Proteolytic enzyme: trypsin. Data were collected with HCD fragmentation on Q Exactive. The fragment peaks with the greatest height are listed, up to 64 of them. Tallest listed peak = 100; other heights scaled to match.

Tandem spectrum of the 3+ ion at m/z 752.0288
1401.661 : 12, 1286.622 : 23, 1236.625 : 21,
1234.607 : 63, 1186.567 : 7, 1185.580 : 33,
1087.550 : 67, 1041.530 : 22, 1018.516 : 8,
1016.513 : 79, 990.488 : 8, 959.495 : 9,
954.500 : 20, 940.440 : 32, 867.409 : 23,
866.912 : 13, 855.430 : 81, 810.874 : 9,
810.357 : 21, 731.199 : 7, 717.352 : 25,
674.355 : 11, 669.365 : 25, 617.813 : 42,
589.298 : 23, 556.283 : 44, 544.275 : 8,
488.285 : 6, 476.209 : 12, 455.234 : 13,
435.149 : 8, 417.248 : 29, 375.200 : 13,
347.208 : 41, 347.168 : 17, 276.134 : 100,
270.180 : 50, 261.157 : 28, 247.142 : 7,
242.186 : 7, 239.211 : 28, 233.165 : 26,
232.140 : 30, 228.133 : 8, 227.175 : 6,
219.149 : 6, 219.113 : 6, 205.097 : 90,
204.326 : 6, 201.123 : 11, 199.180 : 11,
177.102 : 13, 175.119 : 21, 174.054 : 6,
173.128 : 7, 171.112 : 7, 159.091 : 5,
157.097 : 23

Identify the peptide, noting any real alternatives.
FGAVFLW[Dioxidation]DTGSSVGEITGHNK, highly likely, 90%

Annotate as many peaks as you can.
157.097 → internal VG
159.091 → W immonium
171.112 → internal AV
177.102 → a2
205.097 → b2
219.149 → internal VF-CO
228.133 → internal GAV
247.142 → internal VF
261.157 → y2
276.134 → b3
347.208 → a4
375.200 → b4
435.149 → internal W[Dioxidation]DT
455.234 → y4
556.283 → y5
669.365 → y6
810.357 → y15²⁺
855.430 → y8
866.912 → y16²⁺
867.409 → y16²⁺ isotope
940.440 → y17²⁺
954.500 → y9
1041.530 → y10
1185.580 → y12
1286.622 → y13
1401.661 → y14

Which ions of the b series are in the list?
b2, b3 and b4.

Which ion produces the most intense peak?
The ion at m/z 276.134 is b3, corresponding to the first 3 residues (FGA), charge 1+.

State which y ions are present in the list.
y2, y4, y5, y6, y8, y9, y10, y12, y13, y14, y15, y16 and y17.